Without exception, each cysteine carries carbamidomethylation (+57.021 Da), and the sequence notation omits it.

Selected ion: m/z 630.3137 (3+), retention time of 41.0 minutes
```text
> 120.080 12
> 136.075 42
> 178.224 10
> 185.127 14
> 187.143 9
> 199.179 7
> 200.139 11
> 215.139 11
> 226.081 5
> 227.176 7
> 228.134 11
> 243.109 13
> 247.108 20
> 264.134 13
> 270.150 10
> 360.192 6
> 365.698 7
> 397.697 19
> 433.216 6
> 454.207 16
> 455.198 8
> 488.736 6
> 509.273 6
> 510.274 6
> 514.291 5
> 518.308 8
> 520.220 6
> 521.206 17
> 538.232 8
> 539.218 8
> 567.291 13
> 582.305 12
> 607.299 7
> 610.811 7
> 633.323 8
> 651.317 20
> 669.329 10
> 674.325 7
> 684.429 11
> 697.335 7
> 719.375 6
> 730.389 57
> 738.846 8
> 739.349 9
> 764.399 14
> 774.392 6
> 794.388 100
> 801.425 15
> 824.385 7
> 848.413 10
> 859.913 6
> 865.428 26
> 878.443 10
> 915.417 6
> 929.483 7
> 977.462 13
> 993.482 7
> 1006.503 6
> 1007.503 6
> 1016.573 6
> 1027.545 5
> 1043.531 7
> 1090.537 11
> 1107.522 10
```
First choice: QYYTLLNQAPDM(+15.99)LHR(+10.01) (fairly high, 90%); or QYYTLLNQAPDMLH(+15.99)R(+10.01) (very low, 5%)
The peaks do not settle the modification site.
Mods: oxidation on M12 and a heavy SILAC label on R15 | Error: +0.8 ppm | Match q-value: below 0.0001 | Taxon: Homo sapiens | Residues the ladder does not order: Q1-Y3, T4-L5, M12-H14
Fragment annotation, taking the likeliest candidate: 136.075 -> imm Y | 185.127 -> y1 | 187.143 -> int(TL-CO) | 199.179 -> int(LL-CO) | 200.139 -> int(LN-CO) | 215.139 -> int(TL) | 227.176 -> int(LL) | 228.134 -> int(LN) | 243.109 -> int(NQ) | 264.134 -> a2 | 365.698 -> y6-CH4SO 2+ | 397.697 -> y6 2+ | 433.216 -> y7 2+ | 455.198 -> b3 | 488.736 -> y8-NH3 2+ | 518.308 -> y4-CH4SO | 538.232 -> b4-H2O | 539.218 -> b4-NH3 | 582.305 -> y4 | 610.811 -> y10 2+ | 651.317 -> b5-H2O | 669.329 -> b5 | 697.335 -> y5 | 730.389 -> y6-CH4SO | 764.399 -> b6-H2O | 794.388 -> y6 | 801.425 -> y7-CH4SO | 865.428 -> y7 | 878.443 -> b7-H2O | 929.483 -> y8-CH4SO | 993.482 -> y8 | 1006.503 -> b8-H2O | 1007.503 -> b8-NH3 | 1043.531 -> y9-CH4SO | 1107.522 -> y9

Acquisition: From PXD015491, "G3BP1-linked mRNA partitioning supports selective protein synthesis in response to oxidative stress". The sample was obtained from Homo sapiens. Conditions of this sample: strain: PC-3; material: cells; extract: streptavidin pull-down of APEX-biotinylated proteins; silac mix: light empty-vector APEX control and heavy APEX-G3BP1. Digestion: trypsin. Spectra were acquired by HCD fragmentation; the instrument was Orbitrap Fusion Lumos.